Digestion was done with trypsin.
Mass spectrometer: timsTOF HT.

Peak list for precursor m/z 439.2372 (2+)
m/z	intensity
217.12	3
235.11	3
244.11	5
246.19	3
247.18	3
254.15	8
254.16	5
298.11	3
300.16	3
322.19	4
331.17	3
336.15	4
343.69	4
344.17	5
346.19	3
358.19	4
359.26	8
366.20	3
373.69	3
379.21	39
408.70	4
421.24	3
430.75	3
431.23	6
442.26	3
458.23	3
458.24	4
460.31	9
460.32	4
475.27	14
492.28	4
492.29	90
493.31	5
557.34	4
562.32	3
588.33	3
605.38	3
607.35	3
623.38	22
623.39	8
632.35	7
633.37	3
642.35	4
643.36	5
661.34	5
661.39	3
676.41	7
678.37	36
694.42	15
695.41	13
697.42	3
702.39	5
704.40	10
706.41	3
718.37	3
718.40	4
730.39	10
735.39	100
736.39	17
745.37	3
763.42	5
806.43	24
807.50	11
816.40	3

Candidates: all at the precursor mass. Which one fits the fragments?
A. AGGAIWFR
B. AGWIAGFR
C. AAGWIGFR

Final answer: C, AAGWIGFR.

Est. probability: 0.99
Fragment matches: 244.11 is int GW, 322.19 is y2, 331.17 is y5-NH3++, 379.21 is y3, 475.27 is y4-NH3, 492.29 is y4, 661.34 is y5-NH3, 678.37 is y5, 718.37 is y6-NH3, 735.39 is y6, 806.43 is y7